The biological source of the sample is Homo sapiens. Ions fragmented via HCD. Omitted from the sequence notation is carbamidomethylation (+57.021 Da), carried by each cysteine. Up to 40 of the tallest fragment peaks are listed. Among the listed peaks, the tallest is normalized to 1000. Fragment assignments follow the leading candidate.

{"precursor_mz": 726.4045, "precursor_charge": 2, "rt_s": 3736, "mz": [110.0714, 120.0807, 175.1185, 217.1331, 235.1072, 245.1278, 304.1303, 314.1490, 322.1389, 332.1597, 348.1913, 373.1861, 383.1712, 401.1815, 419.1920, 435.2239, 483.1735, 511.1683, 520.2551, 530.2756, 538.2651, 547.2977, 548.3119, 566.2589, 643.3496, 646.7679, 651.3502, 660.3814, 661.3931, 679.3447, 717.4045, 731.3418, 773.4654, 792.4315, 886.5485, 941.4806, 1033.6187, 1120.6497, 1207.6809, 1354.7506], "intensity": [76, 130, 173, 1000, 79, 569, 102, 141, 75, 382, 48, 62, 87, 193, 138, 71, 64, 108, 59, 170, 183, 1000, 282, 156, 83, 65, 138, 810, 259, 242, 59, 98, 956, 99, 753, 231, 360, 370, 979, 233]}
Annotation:
217.13 → a2
547.30 → y4
1207.68 → y10
773.47 → y6
660.38 → y5
886.55 → y7
245.13 → b2
332.16 → b3
1120.65 → y9
1033.62 → y8
679.34 → b6
1354.75 → y11
401.18 → b4-H2O
538.27 → a5
175.12 → y1
530.28 → y4-NH3
566.26 → b5
314.15 → b3-H2O
651.35 → a6
419.19 → b4
120.08 → Imm-F
304.13 → internal FSS-H2O
792.43 → b7
643.35 → y5-NH3
235.11 → internal FS
322.14 → internal FSS
435.22 → internal SSFL
373.19 → internal PFQ
717.40 → precursor-H2O^2
348.19 → internal SFL
Sequence: PFSSFLILPFQR - 0.99
Modified residues: none
Molecular formula: C72H106N16O16
Calculated monoisotopic mass: 1450.7973 Da
Error: -1.9 ppm
Bond coverage: 9 of 11
Source protein: Ephexin-1 (NGEF, Q8N5V2)
Position in protein: 404-415
Protein's organism: Homo sapiens
Precursor neutral mass: 1450.794 Da